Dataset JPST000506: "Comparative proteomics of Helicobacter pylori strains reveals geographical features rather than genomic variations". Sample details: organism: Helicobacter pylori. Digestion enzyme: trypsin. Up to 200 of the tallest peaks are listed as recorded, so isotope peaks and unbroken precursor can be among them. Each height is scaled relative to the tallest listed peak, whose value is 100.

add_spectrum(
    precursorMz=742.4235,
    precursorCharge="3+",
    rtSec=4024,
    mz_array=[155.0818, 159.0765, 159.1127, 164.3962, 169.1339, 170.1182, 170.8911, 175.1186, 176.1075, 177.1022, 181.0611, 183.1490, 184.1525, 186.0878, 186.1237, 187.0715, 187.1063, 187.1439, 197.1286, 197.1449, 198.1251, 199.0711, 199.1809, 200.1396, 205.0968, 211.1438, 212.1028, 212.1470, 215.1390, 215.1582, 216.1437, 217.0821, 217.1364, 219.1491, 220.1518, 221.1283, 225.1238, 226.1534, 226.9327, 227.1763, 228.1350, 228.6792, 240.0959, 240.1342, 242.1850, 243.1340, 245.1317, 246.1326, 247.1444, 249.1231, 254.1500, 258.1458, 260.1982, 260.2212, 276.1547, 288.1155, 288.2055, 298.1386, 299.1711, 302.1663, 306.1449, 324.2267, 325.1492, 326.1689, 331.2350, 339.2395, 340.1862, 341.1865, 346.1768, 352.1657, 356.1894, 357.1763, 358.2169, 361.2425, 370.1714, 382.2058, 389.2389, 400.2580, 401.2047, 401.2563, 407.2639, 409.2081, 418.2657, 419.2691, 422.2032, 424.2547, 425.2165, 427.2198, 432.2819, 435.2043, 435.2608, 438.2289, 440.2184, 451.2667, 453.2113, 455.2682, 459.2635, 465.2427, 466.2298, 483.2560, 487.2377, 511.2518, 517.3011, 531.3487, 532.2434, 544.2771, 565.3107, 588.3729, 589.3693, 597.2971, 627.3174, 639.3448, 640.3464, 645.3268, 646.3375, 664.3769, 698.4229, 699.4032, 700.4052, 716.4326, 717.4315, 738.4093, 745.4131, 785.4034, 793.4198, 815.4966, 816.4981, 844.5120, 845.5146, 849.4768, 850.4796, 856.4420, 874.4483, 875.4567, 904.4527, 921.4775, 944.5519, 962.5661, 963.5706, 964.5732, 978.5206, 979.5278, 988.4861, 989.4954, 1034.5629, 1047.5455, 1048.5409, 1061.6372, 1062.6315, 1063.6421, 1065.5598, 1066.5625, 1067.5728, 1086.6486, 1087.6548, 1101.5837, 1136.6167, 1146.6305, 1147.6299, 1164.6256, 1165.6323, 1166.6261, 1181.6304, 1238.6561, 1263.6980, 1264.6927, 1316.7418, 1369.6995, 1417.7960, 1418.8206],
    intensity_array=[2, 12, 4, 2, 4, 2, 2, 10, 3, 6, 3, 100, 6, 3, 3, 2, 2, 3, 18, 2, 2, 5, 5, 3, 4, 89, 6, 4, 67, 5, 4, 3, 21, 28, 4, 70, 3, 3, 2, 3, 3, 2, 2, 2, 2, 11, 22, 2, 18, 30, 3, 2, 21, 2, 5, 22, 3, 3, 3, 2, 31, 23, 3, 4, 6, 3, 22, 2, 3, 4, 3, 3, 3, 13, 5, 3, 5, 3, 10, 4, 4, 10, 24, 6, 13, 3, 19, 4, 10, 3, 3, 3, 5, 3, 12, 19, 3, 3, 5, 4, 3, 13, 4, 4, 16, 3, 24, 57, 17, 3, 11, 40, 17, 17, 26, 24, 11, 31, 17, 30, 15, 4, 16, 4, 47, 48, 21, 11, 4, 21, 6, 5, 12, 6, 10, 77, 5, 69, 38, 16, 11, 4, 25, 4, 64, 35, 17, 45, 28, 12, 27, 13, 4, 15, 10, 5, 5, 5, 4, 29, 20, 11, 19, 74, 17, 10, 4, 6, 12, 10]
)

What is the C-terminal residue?
Lysine [K].

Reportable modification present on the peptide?
No.

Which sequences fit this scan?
{"KPLDNAPLESVVFVQGLGTLK": "near certain, 99%"}

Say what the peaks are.
962.57 y9; 588.37 y6; 815.50 y8; 1061.64 y10; 639.34 b6; 963.57 y9 13C; 1047.55 b10-H2O; 699.40 y7-NH3; 716.43 y7; 1164.63 b11; 1062.63 y10 13C; 1065.56 b10; 418.27 y4; 340.19 internal PLE; 816.50 y8 13C; 849.48 b8; 260.20 y2; 1165.63 b11 13C; 1048.54 b10-H2O 13C; 1263.70 b12; 700.41 y7-NH3 13C; 640.35 b6 13C; 964.57 y9 13C2; 717.43 y7 13C; 361.24 y3; 1066.56 b10 13C; 511.25 internal PLDNA; 1063.64 y10 13C2; 978.52 b9; 1166.63 b11 13C2; 698.42 y7-H2O; 1264.69 b12 13C; 419.27 y4 13C; 850.48 b8 13C; 1146.63 b11-H2O; 944.55 y9-H2O; 979.53 b9 13C; 1147.63 b11-H2O 13C; 531.35 y5; 427.22 internal PLES; 326.17 internal PLD; 1067.57 b10 13C2; 228.14 internal GLG; 400.26 y4-H2O; 226.15 b2; 299.17 internal QGL; 339.24 b3; 341.19 internal PLE 13C; 242.19 y2-H2O

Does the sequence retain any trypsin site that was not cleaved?
There are none.

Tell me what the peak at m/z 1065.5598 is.
m/z 1065.5598 = b10; the first 10 residues (KPLDNAPLES), charge 1+.